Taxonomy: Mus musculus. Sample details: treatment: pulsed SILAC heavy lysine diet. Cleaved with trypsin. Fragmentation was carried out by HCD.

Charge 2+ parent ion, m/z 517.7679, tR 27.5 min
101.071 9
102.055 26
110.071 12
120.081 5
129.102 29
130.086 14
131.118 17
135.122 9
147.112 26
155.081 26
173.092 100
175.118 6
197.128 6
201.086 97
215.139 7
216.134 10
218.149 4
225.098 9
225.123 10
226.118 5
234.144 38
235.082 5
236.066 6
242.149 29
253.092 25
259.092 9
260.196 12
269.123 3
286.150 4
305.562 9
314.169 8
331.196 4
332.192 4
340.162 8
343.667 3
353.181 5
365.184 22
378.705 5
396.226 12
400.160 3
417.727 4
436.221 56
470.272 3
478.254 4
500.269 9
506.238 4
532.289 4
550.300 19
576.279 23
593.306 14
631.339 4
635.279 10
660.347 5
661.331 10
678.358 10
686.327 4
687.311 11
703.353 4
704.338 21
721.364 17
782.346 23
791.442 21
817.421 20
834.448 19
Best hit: AELQR[+0.9840]AMSK
Est. probability: 0.90
Also possible: none
Modifications: citrullination on R5
Theoretical neutral mass: 1033.5226 Da
Matched intensity: 62%
Measured neutral mass: 1033.521 Da
Ions assigned:
101.071 9 Imm-Q
102.055 26 Imm-E
110.071 12 ?
120.081 5 ?
129.102 29 y1-H2O
130.086 14 y1-NH3
131.118 17 ?
135.122 9 ?
147.112 26 y1
155.081 26 ?
173.092 100 a2
175.118 6 ?
197.128 6 ?
201.086 97 b2
215.139 7 ?
216.134 10 y2-H2O
218.149 4 ?
225.098 9 ?
225.123 10 ?
226.118 5 ?
234.144 38 y2
235.082 5 ?
236.066 6 ?
242.149 29 internal-LQ
253.092 25 ?
259.092 9 ?
260.196 12 ?
269.123 3 ?
286.150 4 internal-QR[+0.9840]
305.562 9 ?
314.169 8 b3
331.196 4 ?
332.192 4 ?
340.162 8 ?
343.667 3 ?
353.181 5 ?
365.184 22 y3
378.705 5 ?
396.226 12 ?
400.160 3 ?
417.727 4 y7^2
436.221 56 y4
470.272 3 internal-LQR[+0.9840]A
478.254 4 ?
500.269 9 ?
506.238 4 ?
532.289 4 ?
550.300 19 ?
576.279 23 y5-NH3
593.306 14 y5
631.339 4 ?
635.279 10 ?
660.347 5 ?
661.331 10 ?
678.358 10 ?
686.327 4 ?
687.311 11 ?
703.353 4 y6-H2O
704.338 21 y6-NH3
721.364 17 y6
782.346 23 ?
791.442 21 ?
817.421 20 y7-NH3
834.448 19 y7